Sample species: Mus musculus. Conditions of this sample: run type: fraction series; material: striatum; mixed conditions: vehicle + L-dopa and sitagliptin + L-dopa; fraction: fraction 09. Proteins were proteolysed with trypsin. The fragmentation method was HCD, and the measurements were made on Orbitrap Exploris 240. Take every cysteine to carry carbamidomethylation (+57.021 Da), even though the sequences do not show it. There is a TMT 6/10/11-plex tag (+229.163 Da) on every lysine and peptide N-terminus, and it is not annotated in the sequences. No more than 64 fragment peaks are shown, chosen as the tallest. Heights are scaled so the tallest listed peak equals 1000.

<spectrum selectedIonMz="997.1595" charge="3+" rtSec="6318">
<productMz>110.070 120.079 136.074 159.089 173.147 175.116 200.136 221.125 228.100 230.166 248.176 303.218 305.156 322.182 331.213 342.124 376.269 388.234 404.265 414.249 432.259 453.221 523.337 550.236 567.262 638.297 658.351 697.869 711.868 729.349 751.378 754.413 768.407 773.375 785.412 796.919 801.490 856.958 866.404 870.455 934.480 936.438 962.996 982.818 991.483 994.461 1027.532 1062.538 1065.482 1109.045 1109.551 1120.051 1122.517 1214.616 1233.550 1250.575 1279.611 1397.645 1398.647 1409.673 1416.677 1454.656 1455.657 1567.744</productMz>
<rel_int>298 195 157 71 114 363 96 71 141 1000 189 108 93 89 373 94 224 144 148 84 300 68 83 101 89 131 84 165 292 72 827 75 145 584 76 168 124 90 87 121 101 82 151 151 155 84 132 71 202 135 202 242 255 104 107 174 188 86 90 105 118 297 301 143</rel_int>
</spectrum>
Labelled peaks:
| m/z | ion |
|---|---|
| 175.116 | y1 +R |
| 322.182 | y2 +F |
| 453.221 | y3 +M |
| 567.262 | y4 +N |
| 638.297 | y5 +A |
| 751.378 | y6 +L |
| 866.404 | y7 +D |
| 994.461 | y8 +Q |
| 1122.517 | y10 +GA |
| 1250.575 | y11 +Q |
| 1397.645 | y12 +F |
| 1454.656 | y13 +G |
| 1567.744 | y14 +L |
| 1109.045 | y17^2 +YEK |
| 1279.611 | y20^2 +PED |
| 331.213 | b1 +T |
| 432.259 | b2 +T |
| 658.351 | b4 +PE |
| 773.375 | b5 +D |
| 936.438 | b6 +Y |
| 1065.482 | b7 +E |
| 711.868 | b8^2 +K |
| 768.407 | b9^2 +L |
| 796.919 | b10^2 +G |
| 870.455 | b11^2 +F |
| 934.480 | b12^2 +Q |
| 962.996 | b13^2 +G |
| 1062.538 | b15^2 +AQ |
| 1120.051 | b16^2 +D |
| 305.156 | y2-NH3 |
| 550.236 | y4-NH3 |
| 1233.550 | y11-NH3 |
| 414.249 | b2-H2O |
| 303.218 | a1 |
| 404.265 | a2 |
| 991.483 | parent-NH3^3 |
| 342.124 | internal PED |
| 120.079 | immonium F |
| 136.074 | immonium Y |
| 230.166 | intact tag |
| 1109.551 | y17^2+i |
| 1398.647 | y12+i |
| 1455.657 | y13+i |
Proposed sequence: TTPEDYEKLGFQGAQDLANMFR (confidence 99%)
Error: -16.4 ppm; Matched intensity: 77%; Bond coverage: 20 of 21; Taxon: Mus musculus; Measured neutral mass: 2988.457 Da; Order not shown by the fragments: P3-E4